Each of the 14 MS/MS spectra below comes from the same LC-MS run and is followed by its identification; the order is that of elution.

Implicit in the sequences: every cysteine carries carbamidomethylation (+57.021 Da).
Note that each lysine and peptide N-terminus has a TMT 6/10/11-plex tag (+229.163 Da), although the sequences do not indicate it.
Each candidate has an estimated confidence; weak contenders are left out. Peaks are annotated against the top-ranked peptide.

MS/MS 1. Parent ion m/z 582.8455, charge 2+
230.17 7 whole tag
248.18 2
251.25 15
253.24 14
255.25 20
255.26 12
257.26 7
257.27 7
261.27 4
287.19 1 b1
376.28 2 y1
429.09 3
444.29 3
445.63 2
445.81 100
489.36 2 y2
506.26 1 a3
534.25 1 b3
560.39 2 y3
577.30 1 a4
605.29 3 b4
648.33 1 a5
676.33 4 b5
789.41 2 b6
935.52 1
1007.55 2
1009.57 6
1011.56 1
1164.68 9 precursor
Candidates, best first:
- GCSAALK (90%)
PTMs: only the fixed ones; Formula: C44[13C]8H91N11[15N]2O14S; Species: Cyprinodon variegatus

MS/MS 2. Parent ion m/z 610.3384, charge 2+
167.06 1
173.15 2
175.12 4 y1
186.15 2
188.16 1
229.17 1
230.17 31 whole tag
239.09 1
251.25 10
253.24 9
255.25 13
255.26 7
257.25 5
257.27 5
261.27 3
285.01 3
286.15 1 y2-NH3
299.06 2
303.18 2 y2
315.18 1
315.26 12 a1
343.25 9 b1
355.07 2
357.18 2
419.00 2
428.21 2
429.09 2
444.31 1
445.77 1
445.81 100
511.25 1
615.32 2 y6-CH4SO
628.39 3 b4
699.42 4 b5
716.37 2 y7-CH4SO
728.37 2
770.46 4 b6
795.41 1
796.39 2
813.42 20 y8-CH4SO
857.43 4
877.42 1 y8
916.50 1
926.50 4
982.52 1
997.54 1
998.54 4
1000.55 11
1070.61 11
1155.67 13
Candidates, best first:
- LPTSAAM(ox)QR (90%)
PTMs: oxidation on M7; Formula: C48[13C]4H91N14[15N]O16S; Species: Cyprinodon variegatus

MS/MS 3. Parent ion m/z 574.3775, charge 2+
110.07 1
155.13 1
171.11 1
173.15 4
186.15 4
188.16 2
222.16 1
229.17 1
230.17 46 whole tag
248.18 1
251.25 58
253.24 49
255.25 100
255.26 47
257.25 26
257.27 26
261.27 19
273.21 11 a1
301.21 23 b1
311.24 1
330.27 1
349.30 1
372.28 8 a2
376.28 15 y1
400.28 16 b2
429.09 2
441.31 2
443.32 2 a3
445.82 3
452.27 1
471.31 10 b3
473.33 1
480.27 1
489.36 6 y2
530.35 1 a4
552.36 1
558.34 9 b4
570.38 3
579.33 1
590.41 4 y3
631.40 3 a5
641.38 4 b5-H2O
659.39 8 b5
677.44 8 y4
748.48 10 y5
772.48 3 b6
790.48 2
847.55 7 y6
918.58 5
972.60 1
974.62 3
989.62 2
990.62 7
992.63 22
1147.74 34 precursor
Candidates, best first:
- AVASTLK (99%)
PTMs: only the fixed ones; Formula: C46[13C]8H96N10[15N]2O14; Species: Cyprinodon variegatus

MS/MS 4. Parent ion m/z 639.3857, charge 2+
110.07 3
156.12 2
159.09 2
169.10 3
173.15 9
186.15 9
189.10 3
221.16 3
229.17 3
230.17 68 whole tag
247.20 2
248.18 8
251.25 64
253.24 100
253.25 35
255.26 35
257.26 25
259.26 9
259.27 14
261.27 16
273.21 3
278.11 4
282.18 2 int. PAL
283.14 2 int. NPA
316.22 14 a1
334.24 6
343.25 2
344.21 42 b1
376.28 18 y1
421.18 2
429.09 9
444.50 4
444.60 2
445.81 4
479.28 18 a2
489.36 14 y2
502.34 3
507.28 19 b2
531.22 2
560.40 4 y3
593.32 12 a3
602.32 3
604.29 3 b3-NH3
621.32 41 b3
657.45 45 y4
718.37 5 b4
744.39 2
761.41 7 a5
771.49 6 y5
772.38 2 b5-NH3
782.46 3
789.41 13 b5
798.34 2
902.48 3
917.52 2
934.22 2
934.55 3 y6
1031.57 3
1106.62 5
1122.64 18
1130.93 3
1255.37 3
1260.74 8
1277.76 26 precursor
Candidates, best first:
- NYNPALK (99%)
PTMs: only the fixed ones; Formula: C53[13C]8H98N12[15N]2O15

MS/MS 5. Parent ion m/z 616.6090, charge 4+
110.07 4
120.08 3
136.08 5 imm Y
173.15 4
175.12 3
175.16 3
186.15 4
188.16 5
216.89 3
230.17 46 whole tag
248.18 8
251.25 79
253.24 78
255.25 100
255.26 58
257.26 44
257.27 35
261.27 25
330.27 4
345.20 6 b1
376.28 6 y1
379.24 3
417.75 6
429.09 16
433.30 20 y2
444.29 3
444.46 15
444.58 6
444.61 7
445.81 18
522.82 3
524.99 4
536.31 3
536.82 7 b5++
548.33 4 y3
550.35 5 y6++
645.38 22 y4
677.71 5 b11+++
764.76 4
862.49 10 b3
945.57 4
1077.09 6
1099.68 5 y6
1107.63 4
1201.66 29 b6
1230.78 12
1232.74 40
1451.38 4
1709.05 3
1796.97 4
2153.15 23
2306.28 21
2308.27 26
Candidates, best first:
- DCKPIEYPKPDGK (90%)
PTMs: only the fixed ones; Formula: C100[13C]16H187N21[15N]4O30S

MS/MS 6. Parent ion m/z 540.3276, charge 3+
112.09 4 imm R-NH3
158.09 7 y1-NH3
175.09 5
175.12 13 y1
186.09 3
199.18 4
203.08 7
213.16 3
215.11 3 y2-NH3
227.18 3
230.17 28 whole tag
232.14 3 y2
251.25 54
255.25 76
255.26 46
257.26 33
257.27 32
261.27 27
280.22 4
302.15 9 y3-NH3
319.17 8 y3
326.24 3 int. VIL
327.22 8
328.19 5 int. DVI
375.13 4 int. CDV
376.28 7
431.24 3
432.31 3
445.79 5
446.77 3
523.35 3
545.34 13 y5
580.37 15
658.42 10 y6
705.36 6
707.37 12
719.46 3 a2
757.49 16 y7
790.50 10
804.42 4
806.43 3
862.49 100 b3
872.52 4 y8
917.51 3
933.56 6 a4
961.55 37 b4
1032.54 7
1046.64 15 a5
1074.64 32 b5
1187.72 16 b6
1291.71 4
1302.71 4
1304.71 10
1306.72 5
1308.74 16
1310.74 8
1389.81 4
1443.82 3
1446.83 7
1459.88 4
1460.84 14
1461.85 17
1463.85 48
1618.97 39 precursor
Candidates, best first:
- KCDVILISGR (99%)
PTMs: only the fixed ones; Formula: C65[13C]8H129N17[15N]2O19S; Species: Cyprinodon variegatus

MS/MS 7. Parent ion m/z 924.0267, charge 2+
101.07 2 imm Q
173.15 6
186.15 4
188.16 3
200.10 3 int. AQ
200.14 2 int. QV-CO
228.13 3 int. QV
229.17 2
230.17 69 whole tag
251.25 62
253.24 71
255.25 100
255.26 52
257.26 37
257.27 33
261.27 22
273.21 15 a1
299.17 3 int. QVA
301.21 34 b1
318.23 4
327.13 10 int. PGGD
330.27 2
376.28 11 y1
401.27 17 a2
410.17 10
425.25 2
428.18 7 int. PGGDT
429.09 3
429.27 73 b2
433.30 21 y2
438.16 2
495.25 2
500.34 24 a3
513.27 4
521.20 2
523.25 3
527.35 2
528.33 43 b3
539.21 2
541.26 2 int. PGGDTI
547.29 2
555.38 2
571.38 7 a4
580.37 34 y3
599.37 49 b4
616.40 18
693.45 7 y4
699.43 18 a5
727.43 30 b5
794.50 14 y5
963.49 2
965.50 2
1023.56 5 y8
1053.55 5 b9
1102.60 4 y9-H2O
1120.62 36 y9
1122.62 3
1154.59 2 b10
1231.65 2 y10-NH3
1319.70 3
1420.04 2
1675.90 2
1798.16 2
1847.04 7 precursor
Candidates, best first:
- AQVAQPGGDTIFGK (99%)
PTMs: only the fixed ones; Formula: C77[13C]8H137N19[15N]2O24; Species: Cyprinodon variegatus

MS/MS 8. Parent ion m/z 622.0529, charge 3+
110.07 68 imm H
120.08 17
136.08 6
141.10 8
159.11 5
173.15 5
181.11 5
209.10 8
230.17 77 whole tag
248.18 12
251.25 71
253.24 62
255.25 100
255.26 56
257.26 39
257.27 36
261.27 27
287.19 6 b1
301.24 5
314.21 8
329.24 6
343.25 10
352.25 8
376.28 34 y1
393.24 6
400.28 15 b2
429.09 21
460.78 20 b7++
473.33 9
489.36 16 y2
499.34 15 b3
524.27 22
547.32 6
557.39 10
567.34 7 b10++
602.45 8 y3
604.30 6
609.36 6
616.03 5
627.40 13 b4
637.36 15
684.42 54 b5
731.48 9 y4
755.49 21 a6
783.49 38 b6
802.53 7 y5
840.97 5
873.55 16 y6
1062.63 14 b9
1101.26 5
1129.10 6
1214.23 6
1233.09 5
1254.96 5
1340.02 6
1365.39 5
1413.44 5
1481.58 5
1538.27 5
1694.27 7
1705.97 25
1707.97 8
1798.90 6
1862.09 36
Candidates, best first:
- GLVQGVHAAAEIIK (99%)
PTMs: only the fixed ones; Formula: C79[13C]8H148N20[15N]2O22; Species: Cyprinodon variegatus

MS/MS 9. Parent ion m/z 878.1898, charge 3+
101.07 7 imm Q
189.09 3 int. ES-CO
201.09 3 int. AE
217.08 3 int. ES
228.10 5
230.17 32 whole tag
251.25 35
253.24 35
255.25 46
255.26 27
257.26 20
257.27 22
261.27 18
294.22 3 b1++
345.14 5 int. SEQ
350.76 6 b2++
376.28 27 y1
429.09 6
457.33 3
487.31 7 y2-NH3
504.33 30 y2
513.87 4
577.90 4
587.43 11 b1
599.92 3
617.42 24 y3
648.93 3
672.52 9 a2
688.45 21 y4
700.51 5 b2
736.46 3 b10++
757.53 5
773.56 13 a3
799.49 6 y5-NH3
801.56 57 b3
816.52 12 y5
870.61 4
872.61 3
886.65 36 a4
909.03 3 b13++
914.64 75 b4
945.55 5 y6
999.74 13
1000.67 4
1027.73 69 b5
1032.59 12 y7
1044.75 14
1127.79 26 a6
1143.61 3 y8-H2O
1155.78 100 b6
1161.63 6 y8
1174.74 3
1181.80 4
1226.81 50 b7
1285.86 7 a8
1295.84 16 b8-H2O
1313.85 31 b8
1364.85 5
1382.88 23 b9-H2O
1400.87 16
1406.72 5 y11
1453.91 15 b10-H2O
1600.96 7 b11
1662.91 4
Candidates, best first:
- KLTLLQASSAESEQALQK (99%)
PTMs: only the fixed ones; Formula: C107[13C]12H205N26[15N]3O36

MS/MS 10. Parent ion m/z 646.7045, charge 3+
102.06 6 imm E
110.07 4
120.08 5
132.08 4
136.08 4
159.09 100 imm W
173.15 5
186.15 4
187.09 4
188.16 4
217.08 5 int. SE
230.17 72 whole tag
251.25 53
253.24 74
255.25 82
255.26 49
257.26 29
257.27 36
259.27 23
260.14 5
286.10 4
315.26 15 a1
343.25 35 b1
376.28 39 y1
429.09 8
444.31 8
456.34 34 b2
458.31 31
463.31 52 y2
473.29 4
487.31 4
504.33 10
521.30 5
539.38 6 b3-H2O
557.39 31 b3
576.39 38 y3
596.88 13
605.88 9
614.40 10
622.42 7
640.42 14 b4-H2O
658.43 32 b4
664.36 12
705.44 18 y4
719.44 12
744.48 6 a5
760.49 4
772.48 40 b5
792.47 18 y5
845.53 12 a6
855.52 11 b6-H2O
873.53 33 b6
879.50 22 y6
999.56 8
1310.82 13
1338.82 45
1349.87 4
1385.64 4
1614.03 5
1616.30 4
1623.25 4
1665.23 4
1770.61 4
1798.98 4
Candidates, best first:
- IITTNTWSSELSK (99%)
PTMs: only the fixed ones; Formula: C81[13C]8H146N18[15N]2O27

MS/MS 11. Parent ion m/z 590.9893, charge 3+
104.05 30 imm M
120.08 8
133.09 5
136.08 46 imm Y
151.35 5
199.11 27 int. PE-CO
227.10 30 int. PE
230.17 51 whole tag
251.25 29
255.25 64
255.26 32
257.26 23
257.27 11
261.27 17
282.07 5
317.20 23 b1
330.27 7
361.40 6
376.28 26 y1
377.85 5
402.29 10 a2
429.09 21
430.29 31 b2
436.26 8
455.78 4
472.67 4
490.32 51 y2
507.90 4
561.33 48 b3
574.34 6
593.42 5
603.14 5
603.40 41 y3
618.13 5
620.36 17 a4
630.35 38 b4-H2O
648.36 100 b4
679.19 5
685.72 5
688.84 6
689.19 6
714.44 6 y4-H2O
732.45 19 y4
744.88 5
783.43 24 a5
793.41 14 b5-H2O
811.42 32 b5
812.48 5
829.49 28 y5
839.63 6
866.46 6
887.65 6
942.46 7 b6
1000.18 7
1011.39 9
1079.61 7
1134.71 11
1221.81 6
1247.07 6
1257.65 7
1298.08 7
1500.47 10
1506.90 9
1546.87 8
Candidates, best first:
- SIMSYMPEINK (99%)
PTMs: only the fixed ones; Formula: C73[13C]8H133N15[15N]2O22S2; Species: Cyprinodon variegatus

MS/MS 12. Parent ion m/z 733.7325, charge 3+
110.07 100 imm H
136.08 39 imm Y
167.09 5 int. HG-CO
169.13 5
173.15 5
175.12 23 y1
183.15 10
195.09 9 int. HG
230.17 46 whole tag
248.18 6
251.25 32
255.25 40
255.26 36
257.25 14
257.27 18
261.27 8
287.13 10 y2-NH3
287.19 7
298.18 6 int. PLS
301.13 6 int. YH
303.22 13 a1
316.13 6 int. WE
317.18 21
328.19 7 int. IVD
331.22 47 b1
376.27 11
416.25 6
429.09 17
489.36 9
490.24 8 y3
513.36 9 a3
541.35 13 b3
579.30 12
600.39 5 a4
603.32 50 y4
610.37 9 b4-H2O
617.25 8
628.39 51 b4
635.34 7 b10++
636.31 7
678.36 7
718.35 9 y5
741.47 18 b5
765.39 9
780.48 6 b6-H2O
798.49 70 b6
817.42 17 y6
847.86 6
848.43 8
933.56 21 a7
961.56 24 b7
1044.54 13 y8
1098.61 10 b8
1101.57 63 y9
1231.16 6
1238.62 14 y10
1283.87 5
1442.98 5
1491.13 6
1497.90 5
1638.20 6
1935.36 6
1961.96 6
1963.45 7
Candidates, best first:
- TPLSLGYHGNIVDLWER (99%)
PTMs: only the fixed ones; Formula: C98[13C]4H156N25[15N]O28; Species: Cyprinodon variegatus

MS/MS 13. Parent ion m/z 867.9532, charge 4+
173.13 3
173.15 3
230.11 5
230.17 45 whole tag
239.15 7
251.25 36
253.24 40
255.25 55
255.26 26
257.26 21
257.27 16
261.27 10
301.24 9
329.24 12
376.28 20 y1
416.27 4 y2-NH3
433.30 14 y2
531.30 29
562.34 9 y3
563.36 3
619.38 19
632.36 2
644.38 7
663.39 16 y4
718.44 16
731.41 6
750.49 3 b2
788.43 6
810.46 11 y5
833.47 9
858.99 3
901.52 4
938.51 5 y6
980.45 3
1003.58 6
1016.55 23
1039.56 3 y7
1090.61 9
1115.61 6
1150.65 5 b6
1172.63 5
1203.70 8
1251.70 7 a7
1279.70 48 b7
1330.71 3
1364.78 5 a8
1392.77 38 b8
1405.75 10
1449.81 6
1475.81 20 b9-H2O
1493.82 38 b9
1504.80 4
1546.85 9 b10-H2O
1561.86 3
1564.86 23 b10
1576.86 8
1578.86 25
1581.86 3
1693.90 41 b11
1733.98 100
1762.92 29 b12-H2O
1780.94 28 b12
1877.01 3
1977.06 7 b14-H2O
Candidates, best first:
- YKPESSEITAESITQFCTQFTEGK (99%)
PTMs: only the fixed ones; Formula: C145[13C]12H245N32[15N]3O50S; Species: Cyprinodon variegatus

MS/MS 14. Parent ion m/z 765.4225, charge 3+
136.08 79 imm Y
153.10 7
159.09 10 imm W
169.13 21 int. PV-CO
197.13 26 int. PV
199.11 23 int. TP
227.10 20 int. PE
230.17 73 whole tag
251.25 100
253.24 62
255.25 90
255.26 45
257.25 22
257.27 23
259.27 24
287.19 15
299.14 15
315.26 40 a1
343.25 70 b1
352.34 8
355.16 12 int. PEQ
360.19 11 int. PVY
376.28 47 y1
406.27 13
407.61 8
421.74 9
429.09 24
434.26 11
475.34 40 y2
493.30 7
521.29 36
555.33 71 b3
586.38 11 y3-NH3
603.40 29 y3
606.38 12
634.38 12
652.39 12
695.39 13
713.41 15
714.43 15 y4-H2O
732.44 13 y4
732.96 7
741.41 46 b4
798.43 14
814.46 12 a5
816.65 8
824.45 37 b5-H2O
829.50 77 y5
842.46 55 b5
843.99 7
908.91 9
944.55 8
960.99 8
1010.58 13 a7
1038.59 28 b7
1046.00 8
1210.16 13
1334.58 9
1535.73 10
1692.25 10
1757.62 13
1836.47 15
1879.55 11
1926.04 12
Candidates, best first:
- IPDWTPVYYTPEQVK (99%)
PTMs: only the fixed ones; Formula: C104[13C]8H166N20[15N]2O29

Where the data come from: Species: Cyprinodon variegatus. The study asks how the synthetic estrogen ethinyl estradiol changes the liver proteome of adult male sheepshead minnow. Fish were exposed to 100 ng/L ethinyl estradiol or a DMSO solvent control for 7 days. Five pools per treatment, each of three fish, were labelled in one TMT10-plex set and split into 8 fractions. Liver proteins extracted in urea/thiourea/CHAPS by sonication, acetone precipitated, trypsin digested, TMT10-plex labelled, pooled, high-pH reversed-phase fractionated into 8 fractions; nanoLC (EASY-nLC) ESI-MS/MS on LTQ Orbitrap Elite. Experimental condition: run type: fraction series; material: liver; sex: male; TMT mix: 5 ethinyl estradiol 100 ng/L pools and 5 solvent control (DMSO) pools; time: 7 days exposure. Protein cleavage by trypsin. Instrument: LTQ Orbitrap Elite.